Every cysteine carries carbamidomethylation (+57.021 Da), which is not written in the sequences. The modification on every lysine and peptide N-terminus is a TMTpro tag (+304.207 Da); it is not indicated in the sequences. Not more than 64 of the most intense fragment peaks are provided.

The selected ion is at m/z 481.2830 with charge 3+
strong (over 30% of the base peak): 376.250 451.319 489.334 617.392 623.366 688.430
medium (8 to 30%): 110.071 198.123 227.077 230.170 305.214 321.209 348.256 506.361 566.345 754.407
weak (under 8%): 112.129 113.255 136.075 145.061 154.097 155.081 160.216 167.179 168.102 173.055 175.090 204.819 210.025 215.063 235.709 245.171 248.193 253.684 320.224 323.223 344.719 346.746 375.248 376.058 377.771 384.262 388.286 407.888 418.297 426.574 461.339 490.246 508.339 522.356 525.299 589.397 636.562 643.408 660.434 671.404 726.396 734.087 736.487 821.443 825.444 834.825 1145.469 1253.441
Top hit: AIQAMGDK
Estimated confidence: 0.99
Alternatives: none
Mods: only the fixed ones | Chemical formula: C50[13C]14H110N12[15N]4O18S | Calculated monoisotopic mass: 1440.8256 Da | Mass error: +1.1 ppm | Share of listed intensity explained: 76% | Bond coverage: 7 of 7 | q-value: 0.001 | Source protein: Propionyl-CoA carboxylase alpha chain, mitochondrial (Pcca, P14882) | Protein positions: 179-186 | Measured neutral mass: 1440.827 Da | Specificity: one end was not made by the enzyme | Residues whose order the peaks leave open: none
Assignments: int(GD-CO) = 145.061, int(GD) = 173.055, intact tag = 305.214, a1 = 348.256, b1 = 376.250, y1 = 451.319, a2 = 461.339, b2 = 489.334, y2 = 566.345, a3 = 589.397, b3 = 617.392, y3 = 623.366, a4 = 660.434, b4-NH3 = 671.404, b4 = 688.430, y4 = 754.407, y5 = 825.444

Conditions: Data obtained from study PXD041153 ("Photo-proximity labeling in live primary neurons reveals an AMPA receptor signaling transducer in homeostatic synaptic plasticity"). The material is from Rattus norvegicus. Enzyme: trypsin. Measured on Orbitrap Exploris 480. Multiply charged fragments may be listed at their singly charged m/z, since the data were charge-deconvoluted.